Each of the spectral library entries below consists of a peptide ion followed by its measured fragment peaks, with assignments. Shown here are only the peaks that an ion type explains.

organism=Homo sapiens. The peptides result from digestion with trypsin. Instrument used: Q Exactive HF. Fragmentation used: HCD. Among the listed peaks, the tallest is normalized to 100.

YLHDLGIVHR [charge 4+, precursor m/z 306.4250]
110.072 44 H immonium
112.088 4 R-NH3 immonium
136.076 100 Y immonium
156.594 9 y2++
158.094 6 y1-NH3
175.120 86 y1
206.128 15 y3++
291.181 4 y5++
312.179 47 y2
316.180 17 y8+++
353.874 4 y9+++
366.178 9 int LHD
411.248 44 y3
423.202 13 int HDLG
473.765 4 y8++
524.333 4 y4
581.353 15 y5
694.438 6 y6
809.462 5 y7
Posterior probability: 0.99